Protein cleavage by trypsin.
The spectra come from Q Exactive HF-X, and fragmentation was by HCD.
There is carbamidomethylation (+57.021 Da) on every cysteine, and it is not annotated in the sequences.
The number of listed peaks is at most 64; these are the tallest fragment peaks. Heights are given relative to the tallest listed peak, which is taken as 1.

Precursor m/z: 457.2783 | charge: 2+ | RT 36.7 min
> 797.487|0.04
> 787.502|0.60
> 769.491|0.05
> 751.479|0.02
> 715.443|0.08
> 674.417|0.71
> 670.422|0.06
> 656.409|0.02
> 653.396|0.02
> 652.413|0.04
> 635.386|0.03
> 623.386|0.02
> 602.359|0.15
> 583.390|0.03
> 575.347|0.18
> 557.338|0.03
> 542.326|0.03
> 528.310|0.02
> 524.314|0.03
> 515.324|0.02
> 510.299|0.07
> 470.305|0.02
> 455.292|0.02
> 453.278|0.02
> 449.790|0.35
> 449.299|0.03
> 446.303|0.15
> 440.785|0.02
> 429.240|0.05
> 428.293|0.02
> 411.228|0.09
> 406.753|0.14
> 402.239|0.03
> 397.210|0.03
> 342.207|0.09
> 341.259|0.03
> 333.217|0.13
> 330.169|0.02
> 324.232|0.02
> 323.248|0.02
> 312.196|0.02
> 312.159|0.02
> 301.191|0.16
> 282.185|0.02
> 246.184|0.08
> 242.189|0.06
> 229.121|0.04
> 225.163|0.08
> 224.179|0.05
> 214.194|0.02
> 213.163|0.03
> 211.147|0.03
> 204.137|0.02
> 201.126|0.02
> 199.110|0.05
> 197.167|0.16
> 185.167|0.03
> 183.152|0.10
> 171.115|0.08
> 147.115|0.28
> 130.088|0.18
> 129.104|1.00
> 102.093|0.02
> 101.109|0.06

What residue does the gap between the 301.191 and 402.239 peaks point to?
The separation is 101.048, consistent with threonine (T) at residue mass 101.048.

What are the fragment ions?
129.104 [y1-H2O], 147.115 [y1], 130.088 [y1-NH3], 301.191 [y3], 602.359 [y6], 406.753 [y8^2+], 171.115 [a2], 715.443 [y7], 101.109 [imm. K], 199.110 [b2], 402.239 [y4], 312.196 [b3], 204.137 [y2], 515.324 [y5]

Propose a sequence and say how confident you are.
* TPISITPGK - 99%

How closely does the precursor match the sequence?
The calculated m/z comes out at 457.2713, for an error of +15.3 ppm.

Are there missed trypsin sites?
It has none.

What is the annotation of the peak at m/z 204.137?
The ion observed at m/z 204.137 is y2. It represents the last 2 residues (GK), charge 1+.